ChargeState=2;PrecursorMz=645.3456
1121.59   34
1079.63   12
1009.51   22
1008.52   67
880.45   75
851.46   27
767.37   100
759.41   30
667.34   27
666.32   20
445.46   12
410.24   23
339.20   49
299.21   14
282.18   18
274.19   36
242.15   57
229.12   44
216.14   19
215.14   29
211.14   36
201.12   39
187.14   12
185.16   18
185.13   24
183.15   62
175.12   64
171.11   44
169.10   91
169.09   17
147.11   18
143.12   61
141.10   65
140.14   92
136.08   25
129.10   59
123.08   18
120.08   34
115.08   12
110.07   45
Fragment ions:
y1 175.12
y5 666.32
y6 767.37
y7 880.45
y8 1008.52
y9 1121.59
b2 169.10
b3 282.18
b4 410.24
a2 141.10
internal-PLQ 339.20
Imm-F 120.08
Match: APLQLTTENFR
Match confidence: confident
Chemical formula: C57H92N16O18; Precursor mass error: -0.7 ppm; Intensity explained: 41%; Bonds covered: 6 of 10; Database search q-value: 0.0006

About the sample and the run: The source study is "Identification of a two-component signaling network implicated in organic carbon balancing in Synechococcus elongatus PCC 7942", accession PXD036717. The biological material was derived from Synechococcus elongatus PCC 7942 = FACHB-805. Conditions of this sample: strain: PCC 7942; material: cells; genotype: sucrose export strain (CscB-SPS); extract: streptavidin-enriched biotinylated proteins; comparison: NblS-APEX2 bait versus parent strain without fusion. Protease: trypsin. Spectrometer: Q Exactive. The peak lists were processed by MaxQuant, which moves fragments of known charge to their 1+ m/z.